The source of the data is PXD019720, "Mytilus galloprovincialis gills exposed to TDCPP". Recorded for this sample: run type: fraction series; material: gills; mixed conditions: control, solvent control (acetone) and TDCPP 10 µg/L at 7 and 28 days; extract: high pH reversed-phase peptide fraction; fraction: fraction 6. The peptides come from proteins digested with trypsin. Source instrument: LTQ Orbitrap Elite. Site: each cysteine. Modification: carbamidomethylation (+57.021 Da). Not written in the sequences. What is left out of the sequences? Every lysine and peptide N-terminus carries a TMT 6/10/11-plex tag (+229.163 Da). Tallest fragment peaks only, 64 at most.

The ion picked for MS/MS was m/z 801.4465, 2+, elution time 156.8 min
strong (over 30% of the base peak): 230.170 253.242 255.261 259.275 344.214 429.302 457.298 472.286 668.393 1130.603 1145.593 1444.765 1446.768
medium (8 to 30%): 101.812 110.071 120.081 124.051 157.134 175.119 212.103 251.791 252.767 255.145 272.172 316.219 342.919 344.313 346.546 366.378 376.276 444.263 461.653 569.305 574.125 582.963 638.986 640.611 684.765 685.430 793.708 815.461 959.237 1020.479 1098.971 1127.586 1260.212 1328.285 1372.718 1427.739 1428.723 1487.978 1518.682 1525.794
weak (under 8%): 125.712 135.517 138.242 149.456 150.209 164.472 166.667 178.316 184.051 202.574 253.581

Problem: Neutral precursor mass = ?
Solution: 1600.878 Da, the result of (m/z minus 1.00728) times 2.

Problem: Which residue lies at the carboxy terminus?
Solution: That is arginine (R).

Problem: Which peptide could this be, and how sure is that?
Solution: NLPNFISDVTPR, 99%

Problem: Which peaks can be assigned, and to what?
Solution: 120.081 = Imm-F | 175.119 = y1 | 230.170 = whole tag | 255.145 = y2-NH3 | 272.172 = y2 | 316.219 = a1 | 344.214 = b1 | 429.302 = a2 | 457.298 = b2 | 472.286 = y4 | 569.305 = y5-H2O | 668.393 = b4 | 815.461 = b5 | 1127.586 = y10-H2O | 1130.603 = b8 | 1145.593 = y10

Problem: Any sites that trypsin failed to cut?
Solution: No, none.

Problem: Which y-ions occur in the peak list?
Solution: y1, y2, y4 and y10.